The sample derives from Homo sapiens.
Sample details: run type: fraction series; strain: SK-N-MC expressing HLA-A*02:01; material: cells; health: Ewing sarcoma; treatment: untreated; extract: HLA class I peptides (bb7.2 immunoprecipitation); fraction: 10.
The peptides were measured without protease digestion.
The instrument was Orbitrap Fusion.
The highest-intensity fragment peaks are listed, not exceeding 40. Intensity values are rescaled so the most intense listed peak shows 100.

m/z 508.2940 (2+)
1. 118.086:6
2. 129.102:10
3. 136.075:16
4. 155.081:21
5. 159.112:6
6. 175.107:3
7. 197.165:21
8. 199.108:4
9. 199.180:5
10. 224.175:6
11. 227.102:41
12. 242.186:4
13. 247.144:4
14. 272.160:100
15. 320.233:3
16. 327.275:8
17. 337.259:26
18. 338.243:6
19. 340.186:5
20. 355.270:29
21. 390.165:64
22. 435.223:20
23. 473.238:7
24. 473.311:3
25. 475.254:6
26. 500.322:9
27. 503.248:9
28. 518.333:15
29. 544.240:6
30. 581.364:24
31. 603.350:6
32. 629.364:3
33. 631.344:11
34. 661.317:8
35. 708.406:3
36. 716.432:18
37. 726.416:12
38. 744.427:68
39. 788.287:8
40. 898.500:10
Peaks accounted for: 118.086 (y(1)), 175.107 (y(2)), 272.160 (y(3)), 435.223 (y(4)), 661.317 (y(6)), 242.186 (b(2)), 355.270 (b(3)), 581.364 (b(5)), 744.427 (b(6)), 898.500 (b(8)), 224.175 (b(2)-H2O), 337.259 (b(3)-H2O), 338.243 (b(3)-NH3), 726.416 (b(6)-H2O), 327.275 (a(3)), 716.432 (a(6)), 155.081 (internal-PG), 199.108 (internal-PE-CO), 227.102 (internal-PE), 340.186 (internal-LPE), 390.165 (internal-PEY), 503.248 (internal-LPEY), 544.240 (internal-PEYPG), 136.075 (Y immonium)
Match: KLLPEYPGV
Confidence in the match: very strong, 99%
Error: -1.5 ppm
Bond coverage: 6 of 8
Neutral mass: 1014.573 Da
Order taken from the database: K1-L2, P4-E5